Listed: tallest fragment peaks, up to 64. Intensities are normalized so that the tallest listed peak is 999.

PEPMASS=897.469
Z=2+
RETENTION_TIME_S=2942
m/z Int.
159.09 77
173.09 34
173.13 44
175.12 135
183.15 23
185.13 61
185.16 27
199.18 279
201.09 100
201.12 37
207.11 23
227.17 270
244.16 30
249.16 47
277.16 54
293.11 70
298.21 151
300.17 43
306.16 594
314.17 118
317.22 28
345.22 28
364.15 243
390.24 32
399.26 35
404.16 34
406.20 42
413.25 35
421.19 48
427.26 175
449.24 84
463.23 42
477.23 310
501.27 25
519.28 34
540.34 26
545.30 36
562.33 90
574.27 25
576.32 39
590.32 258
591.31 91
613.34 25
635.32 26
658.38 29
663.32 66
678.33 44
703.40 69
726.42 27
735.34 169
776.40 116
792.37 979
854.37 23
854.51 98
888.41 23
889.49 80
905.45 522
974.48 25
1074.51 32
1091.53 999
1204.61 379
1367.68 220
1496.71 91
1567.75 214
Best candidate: IIAEYIWIGGSGIDMR 99%
Explained intensity: 86%
Measured neutral mass: 1792.923 Da
Residues the ladder does not order: S11-I13
Fragment annotation:
| m/z | ion |
|---|---|
| 159.09 | imm(W) |
| 173.09 | internal AE-CO |
| 175.12 | y1 |
| 185.13 | internal IA |
| 199.18 | a2 |
| 201.09 | internal AE |
| 227.17 | b2 |
| 249.16 | internal YI-CO |
| 277.16 | internal YI |
| 293.11 | internal EY |
| 298.21 | b3 |
| 300.17 | internal IW |
| 306.16 | y2 |
| 314.17 | internal IAE |
| 364.15 | internal AEY |
| 399.26 | a4 |
| 404.16 | y3-NH3 |
| 406.20 | internal EYI |
| 413.25 | internal IWI |
| 421.19 | y3 |
| 427.26 | b4 |
| 463.23 | internal YIW |
| 477.23 | internal IAEY |
| 574.27 | y5-NH3 |
| 576.32 | internal YIWI |
| 590.32 | b5 |
| 678.33 | y6 |
| 703.40 | b6 |
| 735.34 | y7 |
| 792.37 | y8 |
| 889.49 | b7 |
| 905.45 | y9 |
| 1074.51 | y10-NH3 |
| 1091.53 | y10 |
| 1204.61 | y11 |
| 1367.68 | y12 |
| 1496.71 | y13 |
| 1567.75 | y14 |

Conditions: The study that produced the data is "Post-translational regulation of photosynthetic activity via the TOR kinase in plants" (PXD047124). Derived from Nicotiana benthamiana. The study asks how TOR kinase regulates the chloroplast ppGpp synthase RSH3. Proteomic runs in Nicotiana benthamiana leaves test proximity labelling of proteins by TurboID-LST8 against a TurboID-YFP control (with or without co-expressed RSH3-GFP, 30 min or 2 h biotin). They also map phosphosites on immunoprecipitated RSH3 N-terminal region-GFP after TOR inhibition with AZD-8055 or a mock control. Experimental condition: material: leaf; treatment: biotin labelling; time: 2 h; extract: streptavidin enrichment of biotinylated proteins. Proteins were proteolysed with trypsin. Instrument: Q Exactive, HCD.